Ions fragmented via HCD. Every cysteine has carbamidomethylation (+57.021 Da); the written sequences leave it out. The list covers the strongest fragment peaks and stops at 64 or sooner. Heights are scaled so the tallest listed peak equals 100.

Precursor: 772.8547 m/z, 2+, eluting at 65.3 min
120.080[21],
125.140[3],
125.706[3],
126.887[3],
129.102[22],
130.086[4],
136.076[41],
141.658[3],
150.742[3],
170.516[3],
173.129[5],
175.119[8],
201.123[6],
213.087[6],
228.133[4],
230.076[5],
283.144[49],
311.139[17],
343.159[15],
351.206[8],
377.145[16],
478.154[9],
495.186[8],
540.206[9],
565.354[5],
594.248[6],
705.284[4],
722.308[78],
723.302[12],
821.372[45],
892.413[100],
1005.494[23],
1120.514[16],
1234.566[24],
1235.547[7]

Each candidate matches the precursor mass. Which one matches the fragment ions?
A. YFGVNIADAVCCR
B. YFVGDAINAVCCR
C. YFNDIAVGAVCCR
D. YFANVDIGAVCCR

C, YFNDIAVGAVCCR.

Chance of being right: 99%
Peak annotations:
ion	m/z
immonium F	120.080
immonium Y	136.076
y1	175.119
internal AVG	228.133
internal ND	230.076
a2	283.144
b2	311.139
internal NDI	343.159
internal FND	377.145
y3-NH3	478.154
y3	495.186
b4	540.206
y4	594.248
y6-NH3	705.284
y6	722.308
y7	821.372
y8	892.413
y9	1005.494
y10	1120.514
y11	1234.566